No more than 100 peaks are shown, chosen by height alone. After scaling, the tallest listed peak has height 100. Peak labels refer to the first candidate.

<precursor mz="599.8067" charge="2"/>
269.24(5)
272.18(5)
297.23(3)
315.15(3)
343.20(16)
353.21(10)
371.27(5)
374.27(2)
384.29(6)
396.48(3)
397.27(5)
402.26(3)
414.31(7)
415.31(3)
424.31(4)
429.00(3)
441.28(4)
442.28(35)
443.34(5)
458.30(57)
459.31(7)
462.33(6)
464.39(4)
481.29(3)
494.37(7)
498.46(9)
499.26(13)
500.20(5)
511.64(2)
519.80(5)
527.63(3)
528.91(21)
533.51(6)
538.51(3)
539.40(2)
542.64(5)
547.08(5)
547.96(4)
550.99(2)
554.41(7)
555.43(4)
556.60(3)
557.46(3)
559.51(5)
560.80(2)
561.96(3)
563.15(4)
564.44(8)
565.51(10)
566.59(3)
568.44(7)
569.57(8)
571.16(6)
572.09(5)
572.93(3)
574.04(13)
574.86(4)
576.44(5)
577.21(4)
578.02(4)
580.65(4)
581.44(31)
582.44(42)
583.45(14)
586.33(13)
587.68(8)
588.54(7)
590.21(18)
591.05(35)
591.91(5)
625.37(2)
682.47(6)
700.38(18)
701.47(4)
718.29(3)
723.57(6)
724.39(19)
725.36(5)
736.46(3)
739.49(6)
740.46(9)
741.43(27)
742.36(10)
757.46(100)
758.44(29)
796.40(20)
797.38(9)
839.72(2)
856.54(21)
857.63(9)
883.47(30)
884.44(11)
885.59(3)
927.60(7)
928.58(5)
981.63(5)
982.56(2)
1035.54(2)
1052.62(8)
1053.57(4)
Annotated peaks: y4 = 458.30 | y5 = 586.33 | y6 = 700.38 | y7 = 757.46 | y8 = 856.54 | y9 = 927.60 | y10^2+ = 528.91 | b3 = 272.18 | b4 = 343.20 | b5 = 442.28 | b6 = 499.26 | b8 = 741.43 | b11 = 1052.62 | y4-NH3 = 441.28 | y6-H2O = 682.47 | y7-H2O = 739.49 | y7-NH3 = 740.46 | b5-H2O = 424.31 | b6-H2O = 481.29 | b8-NH3 = 724.39 | b11-NH3 = 1035.54 | a5 = 414.31 | parent-H2O^2+ = 591.05 | b5 iso1 = 443.34 | y4 iso1 = 459.31 | b6 iso1 = 500.20 | y6 iso1 = 701.47 | b8-NH3 iso1 = 725.36 | b8 iso1 = 742.36 | y7 iso1 = 758.44 | y8 iso1 = 857.63 | y9 iso1 = 928.58 | b11 iso1 = 1053.57
Peptide call: AAEAVGNQPE(me)AK (85%); none of these (15%)
Calculated mass: 1197.5990 Da; Error: -0.1 ppm; Matched intensity: 53%; Cleavages seen: 8 of 11; Taxon: Clostridioides difficile; Measured neutral mass: 1197.599 Da

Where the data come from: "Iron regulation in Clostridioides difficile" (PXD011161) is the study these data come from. Origin (species): Clostridioides difficile 050-P50-2011. Peptides were generated by digestion with trypsin. Which instrument and fragmentation? LTQ Orbitrap Elite and CID. The fragment scans are low resolution (about ±0.5 m/z).